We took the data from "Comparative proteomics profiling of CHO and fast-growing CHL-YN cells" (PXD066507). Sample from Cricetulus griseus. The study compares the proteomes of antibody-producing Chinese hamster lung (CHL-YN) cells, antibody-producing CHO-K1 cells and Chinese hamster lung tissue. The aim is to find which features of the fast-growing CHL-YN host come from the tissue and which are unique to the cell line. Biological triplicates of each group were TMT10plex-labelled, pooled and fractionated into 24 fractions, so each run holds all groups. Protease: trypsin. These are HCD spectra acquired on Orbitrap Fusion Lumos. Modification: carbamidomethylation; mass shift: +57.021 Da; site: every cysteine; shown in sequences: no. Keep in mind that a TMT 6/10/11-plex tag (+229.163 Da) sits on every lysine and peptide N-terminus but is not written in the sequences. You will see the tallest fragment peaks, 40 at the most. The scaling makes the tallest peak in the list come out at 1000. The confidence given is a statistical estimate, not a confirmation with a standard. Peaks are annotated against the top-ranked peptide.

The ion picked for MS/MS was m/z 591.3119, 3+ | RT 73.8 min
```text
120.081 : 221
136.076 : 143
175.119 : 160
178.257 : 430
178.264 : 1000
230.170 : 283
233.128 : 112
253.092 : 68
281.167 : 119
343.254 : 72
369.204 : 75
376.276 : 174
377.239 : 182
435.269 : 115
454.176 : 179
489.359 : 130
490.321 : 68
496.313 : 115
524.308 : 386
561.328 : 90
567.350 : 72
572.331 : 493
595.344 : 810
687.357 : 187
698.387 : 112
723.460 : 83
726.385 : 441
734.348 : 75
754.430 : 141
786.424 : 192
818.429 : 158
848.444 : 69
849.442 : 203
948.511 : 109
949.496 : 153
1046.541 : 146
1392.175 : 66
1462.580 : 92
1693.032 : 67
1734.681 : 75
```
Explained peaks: 175.119: y1 +R, 435.269: y3 +FI, 572.331: y4 +H, 687.357: y5 +D, 786.424: y6 +V, 949.496: y7 +Y, 1046.541: y8 +P, 377.239: b1 +F, 524.308: b2 +F, 595.344: b3 +A, 726.385: b4 +M, 496.313: a2, 567.350: a3, 698.387: a4, 253.092: DH internal, 120.081: imm F, 136.076: imm Y, 230.170: whole tag
Call: FFAMPYVDHFIR, 99%
Chemical formula: C84[13C]4H123N18[15N]O18S
Calculated monoisotopic mass: 1770.9119 Da
Error: +1.1 ppm
Explained intensity: 54%
Measured neutral mass: 1770.914 Da
Residues whose order the peaks leave open: F10-I11